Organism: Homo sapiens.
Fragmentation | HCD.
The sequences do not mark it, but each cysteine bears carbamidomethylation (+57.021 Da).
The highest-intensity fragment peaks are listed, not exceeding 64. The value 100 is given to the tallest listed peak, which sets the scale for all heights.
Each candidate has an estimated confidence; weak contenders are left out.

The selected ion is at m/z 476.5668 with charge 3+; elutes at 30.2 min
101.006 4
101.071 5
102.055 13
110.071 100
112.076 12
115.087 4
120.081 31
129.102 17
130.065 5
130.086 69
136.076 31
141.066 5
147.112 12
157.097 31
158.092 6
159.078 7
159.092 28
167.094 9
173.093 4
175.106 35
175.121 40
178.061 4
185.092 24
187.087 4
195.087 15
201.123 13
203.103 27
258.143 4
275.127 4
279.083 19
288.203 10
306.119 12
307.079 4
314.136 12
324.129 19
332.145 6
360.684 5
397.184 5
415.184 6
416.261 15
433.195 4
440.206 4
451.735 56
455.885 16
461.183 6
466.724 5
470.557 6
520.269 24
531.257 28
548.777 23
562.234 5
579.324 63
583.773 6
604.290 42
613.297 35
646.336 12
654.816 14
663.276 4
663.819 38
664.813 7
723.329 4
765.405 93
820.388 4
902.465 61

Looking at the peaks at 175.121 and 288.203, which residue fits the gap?
Difference 113.082, in line with leucine or isoleucine (L/I) (residue mass 113.084).

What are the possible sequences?
1. TTEGHHWYQLR: 0.99

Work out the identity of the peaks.
101.071 → imm. Q
102.055 → imm. E
110.071 → imm. H
136.076 → imm. Y
158.092 → y1-NH3
159.092 → imm. W
167.094 → internal GH-CO
175.106 → a2
175.121 → y1
185.092 → b2-H2O
195.087 → internal GH
203.103 → b2
275.127 → internal HH
288.203 → y2
306.119 → internal EGH-H2O
314.136 → b3-H2O
324.129 → internal EGH
332.145 → b3
416.261 → y3
451.735 → y6++
470.557 → p-H2O+++
520.269 → y7++
548.777 → y8++
562.234 → b9-NH3++
579.324 → y4
604.290 → y9-H2O++
613.297 → y9++
654.816 → y10-H2O++
663.819 → y10++
765.405 → y5
902.465 → y6

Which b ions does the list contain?
b2 and b3.